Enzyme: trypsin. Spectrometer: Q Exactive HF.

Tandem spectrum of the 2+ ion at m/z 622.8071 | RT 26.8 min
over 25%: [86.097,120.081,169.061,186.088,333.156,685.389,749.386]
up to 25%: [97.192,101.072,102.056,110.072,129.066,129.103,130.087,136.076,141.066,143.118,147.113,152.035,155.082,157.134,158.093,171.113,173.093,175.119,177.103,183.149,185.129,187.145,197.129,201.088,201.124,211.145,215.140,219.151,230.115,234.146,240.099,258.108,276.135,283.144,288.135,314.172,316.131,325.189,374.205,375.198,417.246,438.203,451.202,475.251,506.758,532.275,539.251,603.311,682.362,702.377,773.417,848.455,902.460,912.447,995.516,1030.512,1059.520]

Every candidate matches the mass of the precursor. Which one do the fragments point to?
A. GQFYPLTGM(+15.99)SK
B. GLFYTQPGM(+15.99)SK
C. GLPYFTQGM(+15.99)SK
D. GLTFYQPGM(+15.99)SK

The peptide is GQFYPLTGM(+15.99)SK (A). Matched b and y ions per candidate: 10 for A, 4 for B, 4 for C and 4 for D.

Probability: 0.99
Assignments: imm(L/I) (86.097), imm(Q) (101.072), imm(F) (120.081), y1-H2O (129.103), y1-NH3 (130.087), imm(Y) (136.076), y1 (147.113), a2 (158.093), b2-NH3 (169.061), int(PL-CO) (183.149), b2 (186.088), int(PL) (211.145), y2 (234.146), int(QF) (276.135), b3-NH3 (316.131), b3 (333.156), y4-CH4SO (374.205), y7²⁺ (375.198), y4 (438.203), y5-CH4SO (475.251), y5 (539.251), y7-CH4SO (685.389), y7 (749.386), y8-CH4SO (848.455), y8 (912.447), y9-CH4SO (995.516), y9 (1059.520)
Probably co-isolated: LTQEAVADLER, charge 2, m/z 622.83; its peaks: y1 (175.119), b2 (215.140), y3 (417.246), y4 (532.275), y5 (603.311), y6 (702.377), y7 (773.417), y8 (902.460), y9 (1030.512)